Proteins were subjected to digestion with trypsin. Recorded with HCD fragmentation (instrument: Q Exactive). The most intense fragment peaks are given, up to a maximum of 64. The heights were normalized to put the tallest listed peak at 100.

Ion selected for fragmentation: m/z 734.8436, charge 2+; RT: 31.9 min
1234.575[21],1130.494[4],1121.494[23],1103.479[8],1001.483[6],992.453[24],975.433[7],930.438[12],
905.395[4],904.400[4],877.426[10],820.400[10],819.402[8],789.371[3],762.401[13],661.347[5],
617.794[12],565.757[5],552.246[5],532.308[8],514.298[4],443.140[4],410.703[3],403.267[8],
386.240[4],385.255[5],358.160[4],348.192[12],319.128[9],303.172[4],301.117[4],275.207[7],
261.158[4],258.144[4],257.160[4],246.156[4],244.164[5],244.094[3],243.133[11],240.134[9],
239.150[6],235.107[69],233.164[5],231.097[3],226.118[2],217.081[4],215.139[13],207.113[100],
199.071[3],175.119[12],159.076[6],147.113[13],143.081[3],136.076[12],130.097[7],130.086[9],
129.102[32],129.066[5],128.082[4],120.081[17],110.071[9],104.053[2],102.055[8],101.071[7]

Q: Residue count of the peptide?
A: Residues: 12.

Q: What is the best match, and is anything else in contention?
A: SFLEDDTEEQKK
Est. probability: 0.99
Alternatives: n/a

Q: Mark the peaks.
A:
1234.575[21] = y10,1130.494[4] = none,1121.494[23] = y9,1103.479[8] = y9-H2O,1001.483[6] = none,992.453[24] = y8,975.433[7] = y8-NH3,930.438[12] = none,
905.395[4] = none,904.400[4] = none,877.426[10] = y7,820.400[10] = none,819.402[8] = none,789.371[3] = none,762.401[13] = y6,661.347[5] = y5,
617.794[12] = y10^2,565.757[5] = none,552.246[5] = y9-H2O^2,532.308[8] = y4,514.298[4] = y4-H2O,443.140[4] = none,410.703[3] = none,403.267[8] = y3,
386.240[4] = y3-NH3,385.255[5] = y3-H2O,358.160[4] = int(LED),348.192[12] = b3,319.128[9] = none,303.172[4] = none,301.117[4] = none,275.207[7] = y2,
261.158[4] = int(FL),258.144[4] = none,257.160[4] = int(QK),246.156[4] = none,244.164[5] = none,244.094[3] = none,243.133[11] = int(LE),240.134[9] = none,
239.150[6] = none,235.107[69] = b2,233.164[5] = int(FL-CO),231.097[3] = int(TE),226.118[2] = none,217.081[4] = int(DT),215.139[13] = int(LE-CO),207.113[100] = a2,
199.071[3] = int(DT-H2O),175.119[12] = none,159.076[6] = none,147.113[13] = y1,143.081[3] = none,136.076[12] = none,130.097[7] = none,130.086[9] = y1-NH3,
129.102[32] = y1-H2O,129.066[5] = none,128.082[4] = none,120.081[17] = imm F,110.071[9] = none,104.053[2] = none,102.055[8] = imm E,101.071[7] = imm Q

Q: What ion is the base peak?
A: The peak at m/z 207.113 belongs to a2, i.e. the first 2 residues (SF), charge 1+, minus CO.